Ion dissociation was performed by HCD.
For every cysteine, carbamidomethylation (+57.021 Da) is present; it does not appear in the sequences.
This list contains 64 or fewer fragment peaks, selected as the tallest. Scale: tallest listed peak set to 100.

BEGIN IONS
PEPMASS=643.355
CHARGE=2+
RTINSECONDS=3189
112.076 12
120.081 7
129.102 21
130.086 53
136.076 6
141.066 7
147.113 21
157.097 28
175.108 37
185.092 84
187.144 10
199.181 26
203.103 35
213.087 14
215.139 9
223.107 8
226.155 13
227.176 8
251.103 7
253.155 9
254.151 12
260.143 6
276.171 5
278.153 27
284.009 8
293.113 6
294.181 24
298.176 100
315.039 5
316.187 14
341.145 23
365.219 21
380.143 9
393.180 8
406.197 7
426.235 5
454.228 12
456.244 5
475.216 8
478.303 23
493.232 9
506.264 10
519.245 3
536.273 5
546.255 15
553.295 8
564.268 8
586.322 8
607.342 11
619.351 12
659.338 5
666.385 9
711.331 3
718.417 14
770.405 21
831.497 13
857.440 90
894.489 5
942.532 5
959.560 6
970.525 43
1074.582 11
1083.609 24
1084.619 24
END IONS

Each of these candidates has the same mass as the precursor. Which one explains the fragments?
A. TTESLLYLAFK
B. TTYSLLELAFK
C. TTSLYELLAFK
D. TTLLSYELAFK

D (TTLLSYELAFK). b and y ions matched in the spectrum: 6 for A, 7 for B, 6 for C and 11 for D.

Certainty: 99%
Fragment ions: 147.113 -> y1 +K; 294.181 -> y2 +F; 365.219 -> y3 +A; 478.303 -> y4 +L; 607.342 -> y5 +E; 770.405 -> y6 +Y; 857.440 -> y7 +S; 970.525 -> y8 +L; 1083.609 -> y9 +L; 203.103 -> b2 +TT; 316.187 -> b3 +L; 129.102 -> y1-H2O; 130.086 -> y1-NH3; 276.171 -> y2-H2O; 185.092 -> b2-H2O; 298.176 -> b3-H2O; 175.108 -> a2; 187.144 -> TL-CO internal; 199.181 -> LL-CO internal; 215.139 -> TL internal; 223.107 -> SY-CO internal; 227.176 -> LL internal; 251.103 -> SY internal; 293.113 -> YE internal; 380.143 -> SYE internal; 406.197 -> YEL internal; 493.232 -> LSYE internal; 120.081 -> F immonium; 136.076 -> Y immonium; 1084.619 -> y9 isotope